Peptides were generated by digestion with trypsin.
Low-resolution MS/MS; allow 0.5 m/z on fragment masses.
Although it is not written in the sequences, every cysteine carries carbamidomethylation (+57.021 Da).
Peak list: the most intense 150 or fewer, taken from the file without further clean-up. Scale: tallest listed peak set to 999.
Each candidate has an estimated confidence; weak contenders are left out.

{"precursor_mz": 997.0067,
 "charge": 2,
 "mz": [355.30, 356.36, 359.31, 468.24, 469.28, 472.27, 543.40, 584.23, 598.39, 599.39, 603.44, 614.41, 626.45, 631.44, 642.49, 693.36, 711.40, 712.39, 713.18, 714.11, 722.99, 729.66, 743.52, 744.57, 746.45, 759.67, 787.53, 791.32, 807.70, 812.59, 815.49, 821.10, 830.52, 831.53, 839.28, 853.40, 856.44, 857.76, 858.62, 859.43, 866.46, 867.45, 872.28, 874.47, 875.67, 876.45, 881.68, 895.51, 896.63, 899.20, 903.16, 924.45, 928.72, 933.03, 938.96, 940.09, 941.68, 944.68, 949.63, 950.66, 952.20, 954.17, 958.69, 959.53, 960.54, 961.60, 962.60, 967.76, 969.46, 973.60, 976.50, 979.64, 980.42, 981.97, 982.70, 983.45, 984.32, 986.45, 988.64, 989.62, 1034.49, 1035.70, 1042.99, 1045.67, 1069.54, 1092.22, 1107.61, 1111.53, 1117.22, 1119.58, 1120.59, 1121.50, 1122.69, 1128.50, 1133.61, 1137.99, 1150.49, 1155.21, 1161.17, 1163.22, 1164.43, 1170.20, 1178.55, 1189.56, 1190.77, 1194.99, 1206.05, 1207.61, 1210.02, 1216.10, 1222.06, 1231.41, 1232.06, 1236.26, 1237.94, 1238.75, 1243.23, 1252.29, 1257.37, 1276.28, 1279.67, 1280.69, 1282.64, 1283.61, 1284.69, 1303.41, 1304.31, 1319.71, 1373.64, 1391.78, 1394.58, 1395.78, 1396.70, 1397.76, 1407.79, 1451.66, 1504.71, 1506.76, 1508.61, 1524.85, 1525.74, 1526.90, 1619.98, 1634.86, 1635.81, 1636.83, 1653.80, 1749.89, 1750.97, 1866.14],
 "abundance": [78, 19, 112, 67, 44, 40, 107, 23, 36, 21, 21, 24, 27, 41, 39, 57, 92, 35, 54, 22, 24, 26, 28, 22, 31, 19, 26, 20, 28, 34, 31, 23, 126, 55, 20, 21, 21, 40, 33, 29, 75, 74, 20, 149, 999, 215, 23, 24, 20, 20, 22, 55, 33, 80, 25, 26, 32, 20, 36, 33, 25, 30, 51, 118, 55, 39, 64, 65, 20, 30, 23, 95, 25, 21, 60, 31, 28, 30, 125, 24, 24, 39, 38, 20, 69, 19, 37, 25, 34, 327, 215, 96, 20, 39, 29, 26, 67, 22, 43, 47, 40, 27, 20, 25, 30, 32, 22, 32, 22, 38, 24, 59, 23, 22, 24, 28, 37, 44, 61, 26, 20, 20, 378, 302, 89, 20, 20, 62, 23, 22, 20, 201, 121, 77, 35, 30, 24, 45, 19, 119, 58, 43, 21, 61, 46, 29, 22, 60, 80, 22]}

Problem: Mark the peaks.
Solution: y3 +IAR 359.31; y4 +I 472.27; y5 +A 543.40; y6 +V 642.49; y7 +T 743.52; y8 +S 830.52; y9 +E 959.53; y10 +C 1119.58; y11 +Y 1282.64; y12 +L 1395.78; y13 +E 1524.85; y15 +PQ 1749.89; y15^2 875.67; b4 469.28; b5 +E 598.39; b6 +L 711.40; b7 +Y 874.47; b8 +C 1034.49; y8-H2O 812.59; y13-H2O 1506.76; b6-H2O 693.36; b7-H2O 856.44; b13-NH3 1504.71; b6+i 712.39; y8+i 831.53; y9+i 960.54; y10+i 1120.59; y11+i 1283.61; y12+i 1396.70; y13+i 1525.74; y15+i 1750.97

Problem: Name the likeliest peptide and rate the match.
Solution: KDPQELYCESTVAIIAR
Confidence in the match: 0.99
Other candidates: none